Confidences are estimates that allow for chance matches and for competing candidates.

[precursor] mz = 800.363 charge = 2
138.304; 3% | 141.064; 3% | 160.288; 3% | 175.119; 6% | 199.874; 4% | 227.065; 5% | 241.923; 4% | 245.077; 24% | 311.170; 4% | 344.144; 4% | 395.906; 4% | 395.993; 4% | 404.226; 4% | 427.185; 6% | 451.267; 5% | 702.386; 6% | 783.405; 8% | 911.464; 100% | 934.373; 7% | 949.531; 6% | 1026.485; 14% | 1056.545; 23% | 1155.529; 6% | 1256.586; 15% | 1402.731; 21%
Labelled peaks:
m/z 175.12: y(1)
m/z 227.07: b(2)-H2O
m/z 245.08: b(2)
m/z 344.14: b(3)
m/z 427.19: b(4)-H2O
m/z 451.27: y(3)
m/z 911.46: y(7)
m/z 1026.49: y(8)
m/z 1155.53: y(9)
m/z 1256.59: y(10)
What it could be: {"EDVTEDPFTDLYR": 0.99}
Modifications: none; Formula: C70H102N16O27; Theoretical neutral mass: 1598.7100 Da; Backbone bonds with an ion: 7 of 12; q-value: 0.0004; Observed mass: 1598.711 Da; Termini: one end was not made by the enzyme

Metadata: Organisms in this study: Spodoptera frugiperda and Trichoplusia ni. The sample: strain: High Five; material: cells; extract: tryptic peptides, high pH reversed-phase prefractionated; method: MaxQuant Andromeda peak list, HCD FTMS. Digestion enzyme: trypsin. Charge deconvolution was applied to those fragments whose charge was readable.